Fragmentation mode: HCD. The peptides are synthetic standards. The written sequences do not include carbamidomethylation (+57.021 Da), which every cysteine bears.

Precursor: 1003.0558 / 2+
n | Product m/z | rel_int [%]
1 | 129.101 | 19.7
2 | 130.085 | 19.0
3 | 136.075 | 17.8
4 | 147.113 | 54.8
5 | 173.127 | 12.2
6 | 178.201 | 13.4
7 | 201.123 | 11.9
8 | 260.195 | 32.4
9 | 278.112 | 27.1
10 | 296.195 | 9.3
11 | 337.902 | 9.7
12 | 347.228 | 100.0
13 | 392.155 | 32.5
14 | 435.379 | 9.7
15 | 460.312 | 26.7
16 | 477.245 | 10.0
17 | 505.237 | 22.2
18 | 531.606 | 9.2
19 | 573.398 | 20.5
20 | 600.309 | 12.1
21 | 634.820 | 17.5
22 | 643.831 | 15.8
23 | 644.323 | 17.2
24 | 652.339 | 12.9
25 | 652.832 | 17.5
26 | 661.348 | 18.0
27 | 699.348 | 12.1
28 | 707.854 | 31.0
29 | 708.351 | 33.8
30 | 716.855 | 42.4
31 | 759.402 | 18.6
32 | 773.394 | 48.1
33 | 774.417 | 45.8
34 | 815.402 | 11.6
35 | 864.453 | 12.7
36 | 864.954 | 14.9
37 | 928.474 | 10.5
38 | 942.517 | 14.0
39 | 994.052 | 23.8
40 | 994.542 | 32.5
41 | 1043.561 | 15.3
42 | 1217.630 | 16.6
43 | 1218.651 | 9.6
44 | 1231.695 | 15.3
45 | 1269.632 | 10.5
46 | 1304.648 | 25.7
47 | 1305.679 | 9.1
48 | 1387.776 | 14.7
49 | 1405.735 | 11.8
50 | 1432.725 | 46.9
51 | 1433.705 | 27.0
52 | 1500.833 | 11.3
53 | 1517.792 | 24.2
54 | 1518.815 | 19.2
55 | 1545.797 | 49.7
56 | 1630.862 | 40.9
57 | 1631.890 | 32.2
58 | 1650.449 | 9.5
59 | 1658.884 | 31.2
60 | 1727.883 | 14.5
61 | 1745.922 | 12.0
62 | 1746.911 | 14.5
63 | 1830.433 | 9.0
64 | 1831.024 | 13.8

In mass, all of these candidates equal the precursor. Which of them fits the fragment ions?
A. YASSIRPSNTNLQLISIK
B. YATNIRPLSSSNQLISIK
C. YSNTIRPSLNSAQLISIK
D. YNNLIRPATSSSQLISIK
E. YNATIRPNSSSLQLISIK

Option D: YNNLIRPATSSSQLISIK. In terms of matched b and y ions, the counts are 13 for A, 13 for B, 13 for C, 22 for D and 14 for E.

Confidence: 99%
Explained peaks: y1-H2O = 129.101, y1-NH3 = 130.085, imm Y = 136.075, y1 = 147.113, int IS-CO = 173.127, int IS = 201.123, y2 = 260.195, b2 = 278.112, y3 = 347.228, b3 = 392.155, y4 = 460.312, a4 = 477.245, b4 = 505.237, y5 = 573.398, b5-H2O = 600.309, b12-H2O 2+ = 643.831, b12-NH3 2+ = 644.323, b12 2+ = 652.832, b13-H2O 2+ = 707.854, b13-NH3 2+ = 708.351, b13 2+ = 716.855, b14 2+ = 773.394, b6 = 774.417, b16-H2O 2+ = 864.453, b16-NH3 2+ = 864.954, b8 = 942.517, prec-H2O 2+ = 994.052, prec-NH3 2+ = 994.542, b9 = 1043.561, b11 = 1217.630, y12 = 1231.695, b12 = 1304.648, y13 = 1387.776, b13 = 1432.725, b14 = 1545.797, b15 = 1658.884, b16-H2O = 1727.883, b16 = 1745.922, b16 M+1 = 1746.911